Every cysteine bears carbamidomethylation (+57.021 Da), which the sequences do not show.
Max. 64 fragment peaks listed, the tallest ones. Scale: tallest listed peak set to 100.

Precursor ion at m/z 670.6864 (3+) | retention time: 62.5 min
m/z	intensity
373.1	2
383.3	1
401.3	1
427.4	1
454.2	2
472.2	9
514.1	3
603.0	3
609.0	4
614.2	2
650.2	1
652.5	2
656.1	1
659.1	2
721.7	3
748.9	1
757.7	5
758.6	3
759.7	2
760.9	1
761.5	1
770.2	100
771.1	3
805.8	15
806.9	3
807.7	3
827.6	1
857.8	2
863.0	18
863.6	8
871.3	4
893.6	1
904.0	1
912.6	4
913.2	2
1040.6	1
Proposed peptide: ADVDAPSGSEGMPGIIIPRK
Match confidence: 90%
Precursor error: +6.1 ppm; Order taken from the database: A1-D2, D4-A5, P6-K20
Annotated peaks:
373.1	2	n/a
383.3	1	n/a
401.3	1	n/a
427.4	1	n/a
454.2	2	b5-H2O
472.2	9	b5
514.1	3	n/a
603.0	3	n/a
609.0	4	y18^3+
614.2	2	n/a
650.2	1	n/a
652.5	2	n/a
656.1	1	n/a
659.1	2	n/a
721.7	3	n/a
748.9	1	n/a
757.7	5	n/a
758.6	3	n/a
759.7	2	n/a
760.9	1	n/a
761.5	1	n/a
770.2	100	y15^2+
771.1	3	n/a
805.8	15	y16^2+ or b17^2+
806.9	3	n/a
807.7	3	n/a
827.6	1	n/a
857.8	2	n/a
863.0	18	y17^2+
863.6	8	n/a
871.3	4	n/a
893.6	1	n/a
904.0	1	n/a
912.6	4	y18^2+
913.2	2	n/a
1040.6	1	n/a

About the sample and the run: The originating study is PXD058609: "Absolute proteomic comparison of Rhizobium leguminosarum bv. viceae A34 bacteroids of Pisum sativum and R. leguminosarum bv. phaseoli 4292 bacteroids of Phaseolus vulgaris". Bacteroid proteomes of near isogenic Rhizobium leguminosarum strains were compared between pea nodules (bv. viciae A34) and common bean nodules (bv. phaseoli 4292). Absolute protein abundance was measured with a Hi3 spike-in standard, using three biological replicates each run three times. Recorded for this sample: material: root nodule bacteroids. The proteins were cleaved with trypsin. Spectra were acquired by CID fragmentation; the instrument was LTQ Orbitrap. Fragment masses are of low resolution, good to about 0.5 m/z.